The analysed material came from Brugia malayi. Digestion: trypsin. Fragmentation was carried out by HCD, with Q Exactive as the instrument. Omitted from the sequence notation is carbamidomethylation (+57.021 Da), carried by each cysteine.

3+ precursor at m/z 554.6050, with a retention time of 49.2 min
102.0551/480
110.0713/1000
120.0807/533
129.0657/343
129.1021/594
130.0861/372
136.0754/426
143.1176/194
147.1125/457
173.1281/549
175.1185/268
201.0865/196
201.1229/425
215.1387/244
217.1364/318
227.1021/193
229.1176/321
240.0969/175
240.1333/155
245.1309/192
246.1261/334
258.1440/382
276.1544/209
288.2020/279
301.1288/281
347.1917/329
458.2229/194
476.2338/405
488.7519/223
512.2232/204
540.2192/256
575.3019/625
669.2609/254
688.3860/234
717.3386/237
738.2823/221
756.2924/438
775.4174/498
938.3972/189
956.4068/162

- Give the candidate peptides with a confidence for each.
  EQYHESISLVEAEK (0.99)

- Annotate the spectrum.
  102.06 a1, 110.07 imm. H, 129.10 y1-H2O, 130.09 y1-NH3, 136.08 imm. Y, 147.11 y1, 173.13 int(SI-CO), 201.09 int(EA), 201.12 int(SI), 229.12 int(VE), 240.10 b2-H2O, 258.14 y2-H2O, 276.15 y2, 301.13 int(YH), 347.19 y3, 458.22 y4-H2O, 476.23 y4, 540.22 b4-H2O, 575.30 y5, 669.26 b5-H2O, 688.39 y6, 756.29 b6-H2O, 775.42 y7, 956.41 b8-H2O